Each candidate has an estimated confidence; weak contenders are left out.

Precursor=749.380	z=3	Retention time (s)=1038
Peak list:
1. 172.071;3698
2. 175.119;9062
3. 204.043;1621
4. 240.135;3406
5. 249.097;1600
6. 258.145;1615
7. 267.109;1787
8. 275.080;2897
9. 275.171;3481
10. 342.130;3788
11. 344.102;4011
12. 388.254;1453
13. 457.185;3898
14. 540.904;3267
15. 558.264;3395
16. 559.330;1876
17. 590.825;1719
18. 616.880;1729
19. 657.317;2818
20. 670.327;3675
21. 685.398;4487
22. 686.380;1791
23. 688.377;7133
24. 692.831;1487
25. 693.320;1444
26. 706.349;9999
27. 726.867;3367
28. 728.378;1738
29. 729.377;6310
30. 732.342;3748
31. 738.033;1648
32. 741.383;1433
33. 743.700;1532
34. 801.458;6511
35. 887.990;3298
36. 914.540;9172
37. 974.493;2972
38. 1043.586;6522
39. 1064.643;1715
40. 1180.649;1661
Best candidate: (carb)-QQGDHSLKEHELLEQQKR, probability 99%
Mods: carbamylation on the N-terminus | Monoisotopic mass: 2245.1200 Da | Bonds covered: 9 of 17 | Protein: Splicing factor 3B subunit 2 (SF3B2, Q13435) | Location: 166-183 | Order not shown by the fragments: Q2-D4, H5-E9, Q15-K17
Interpreted peaks:
175.119 → y1
559.330 → y4
688.377 → y5
801.458 → y6
914.540 → y7
1043.586 → y8
1180.649 → y9
590.825 → y9++
887.990 → y14++
172.071 → b1
743.700 → parent-NH3+++

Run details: The sample comes from Homo sapiens. Recorded for this sample: material: lung tissue; clinical group: lung squamous cell carcinoma tumor; method: label-free LC-MS/MS, Q Exactive, basic reversed-phase fractionation; fraction: bRPLC fraction 03. Enzyme used for proteolysis: trypsin. Method used for fragmentation: HCD.